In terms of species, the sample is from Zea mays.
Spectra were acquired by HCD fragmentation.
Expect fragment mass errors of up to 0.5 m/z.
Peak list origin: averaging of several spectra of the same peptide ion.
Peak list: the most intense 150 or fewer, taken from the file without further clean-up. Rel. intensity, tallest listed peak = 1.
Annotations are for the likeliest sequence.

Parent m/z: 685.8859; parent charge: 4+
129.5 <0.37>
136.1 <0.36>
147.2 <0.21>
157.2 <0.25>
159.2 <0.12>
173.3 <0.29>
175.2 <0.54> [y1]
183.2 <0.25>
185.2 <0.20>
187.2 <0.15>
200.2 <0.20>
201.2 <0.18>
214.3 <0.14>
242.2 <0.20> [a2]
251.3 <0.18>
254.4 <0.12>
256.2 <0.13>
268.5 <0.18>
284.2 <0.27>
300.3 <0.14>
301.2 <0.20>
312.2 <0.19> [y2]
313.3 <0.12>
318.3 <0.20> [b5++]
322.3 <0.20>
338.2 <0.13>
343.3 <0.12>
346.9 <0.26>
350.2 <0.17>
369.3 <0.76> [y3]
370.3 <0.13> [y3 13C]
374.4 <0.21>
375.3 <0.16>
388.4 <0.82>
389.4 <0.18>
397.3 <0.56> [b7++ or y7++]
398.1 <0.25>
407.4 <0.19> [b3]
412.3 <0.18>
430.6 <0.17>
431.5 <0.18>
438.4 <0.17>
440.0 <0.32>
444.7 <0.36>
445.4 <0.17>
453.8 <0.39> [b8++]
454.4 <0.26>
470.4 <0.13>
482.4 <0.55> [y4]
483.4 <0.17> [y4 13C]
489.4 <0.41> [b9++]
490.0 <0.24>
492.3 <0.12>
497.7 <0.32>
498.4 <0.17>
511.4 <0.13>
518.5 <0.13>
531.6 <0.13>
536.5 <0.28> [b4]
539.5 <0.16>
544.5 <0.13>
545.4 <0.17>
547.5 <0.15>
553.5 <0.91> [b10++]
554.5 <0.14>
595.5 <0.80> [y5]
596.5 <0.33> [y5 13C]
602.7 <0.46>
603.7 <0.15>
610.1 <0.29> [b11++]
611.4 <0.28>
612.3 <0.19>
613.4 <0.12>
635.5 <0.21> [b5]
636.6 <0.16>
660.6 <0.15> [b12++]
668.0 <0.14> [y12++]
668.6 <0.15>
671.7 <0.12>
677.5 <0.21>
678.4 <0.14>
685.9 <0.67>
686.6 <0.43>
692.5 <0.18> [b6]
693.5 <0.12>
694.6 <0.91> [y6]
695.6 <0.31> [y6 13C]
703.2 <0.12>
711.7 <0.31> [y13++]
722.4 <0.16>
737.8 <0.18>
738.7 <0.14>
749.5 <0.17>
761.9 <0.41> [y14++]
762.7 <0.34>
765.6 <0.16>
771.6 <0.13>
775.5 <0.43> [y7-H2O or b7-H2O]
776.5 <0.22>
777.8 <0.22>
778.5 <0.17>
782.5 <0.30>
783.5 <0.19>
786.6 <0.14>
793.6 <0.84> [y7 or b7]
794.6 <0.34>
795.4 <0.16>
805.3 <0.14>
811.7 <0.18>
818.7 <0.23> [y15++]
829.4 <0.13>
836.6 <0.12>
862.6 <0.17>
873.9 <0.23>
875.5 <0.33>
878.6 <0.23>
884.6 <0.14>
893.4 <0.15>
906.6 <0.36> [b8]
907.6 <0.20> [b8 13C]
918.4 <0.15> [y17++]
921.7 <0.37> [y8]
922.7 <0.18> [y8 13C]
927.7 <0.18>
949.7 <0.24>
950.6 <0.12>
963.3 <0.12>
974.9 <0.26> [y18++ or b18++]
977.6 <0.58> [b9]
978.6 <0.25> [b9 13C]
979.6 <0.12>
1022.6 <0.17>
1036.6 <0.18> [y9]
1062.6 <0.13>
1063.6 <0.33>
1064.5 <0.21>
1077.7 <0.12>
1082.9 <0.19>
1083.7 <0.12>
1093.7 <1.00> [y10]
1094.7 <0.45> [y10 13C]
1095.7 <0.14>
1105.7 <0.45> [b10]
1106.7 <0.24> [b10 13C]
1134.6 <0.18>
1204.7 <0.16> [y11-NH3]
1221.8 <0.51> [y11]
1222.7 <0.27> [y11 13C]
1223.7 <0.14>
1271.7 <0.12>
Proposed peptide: RLHEVGTLAQITSIQGDQVVLLGHR [firm]
Modified residues: none; Chemical formula: C119H202N38O36; Monoisotopic mass: 2739.5144 Da; Explained intensity: 44%; Order taken from the database: R1-H3, T7-L8, Q18-V19